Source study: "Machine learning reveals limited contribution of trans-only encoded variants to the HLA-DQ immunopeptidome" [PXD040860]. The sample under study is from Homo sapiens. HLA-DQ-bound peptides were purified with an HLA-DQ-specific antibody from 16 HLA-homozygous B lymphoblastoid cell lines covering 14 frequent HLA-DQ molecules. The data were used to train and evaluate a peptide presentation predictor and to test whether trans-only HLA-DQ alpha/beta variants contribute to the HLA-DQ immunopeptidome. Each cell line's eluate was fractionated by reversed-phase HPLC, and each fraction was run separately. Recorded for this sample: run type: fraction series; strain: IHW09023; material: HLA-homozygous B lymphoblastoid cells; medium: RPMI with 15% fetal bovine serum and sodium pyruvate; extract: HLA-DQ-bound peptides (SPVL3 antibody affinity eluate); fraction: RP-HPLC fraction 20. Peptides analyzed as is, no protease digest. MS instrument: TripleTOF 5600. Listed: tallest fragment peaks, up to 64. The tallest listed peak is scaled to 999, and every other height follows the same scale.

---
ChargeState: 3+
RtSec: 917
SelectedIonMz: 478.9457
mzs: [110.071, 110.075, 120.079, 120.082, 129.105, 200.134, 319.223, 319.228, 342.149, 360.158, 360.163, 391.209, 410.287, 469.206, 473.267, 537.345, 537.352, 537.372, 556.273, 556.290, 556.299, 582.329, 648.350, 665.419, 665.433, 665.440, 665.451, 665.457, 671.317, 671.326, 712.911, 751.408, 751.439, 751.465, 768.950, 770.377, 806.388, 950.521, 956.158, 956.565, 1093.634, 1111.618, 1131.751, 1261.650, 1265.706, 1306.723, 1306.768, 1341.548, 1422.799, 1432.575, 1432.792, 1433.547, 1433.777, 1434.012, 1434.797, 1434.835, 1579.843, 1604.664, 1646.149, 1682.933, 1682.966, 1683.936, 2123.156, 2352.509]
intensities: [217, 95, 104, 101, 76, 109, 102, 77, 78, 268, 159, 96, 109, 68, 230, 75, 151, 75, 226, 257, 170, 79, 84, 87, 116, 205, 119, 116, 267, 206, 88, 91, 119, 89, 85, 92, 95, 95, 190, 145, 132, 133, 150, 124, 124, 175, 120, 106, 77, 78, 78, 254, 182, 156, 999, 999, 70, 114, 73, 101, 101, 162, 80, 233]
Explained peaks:
Imm-H	110.071
Imm-F	120.082
y3+	360.163
p-NH3+++	473.267
y5+	556.290
b6+	665.451
y6+	671.317
y7+	770.377
y12+	1306.723
First choice: KPRAIVVDPVHGF
Estimated probability: 0.90
Chemical formula: C67H107N19O16 | Calculated monoisotopic mass: 1433.8143 Da | Explained intensity: 16% | Protein: Low-density lipoprotein receptor (LDLR, P01130) | Residues: 518-530 | Species: Homo sapiens | Measured neutral mass: 1433.815 Da | Order not fixed by the main ion series: P2-V6, P9-V10, H11-F13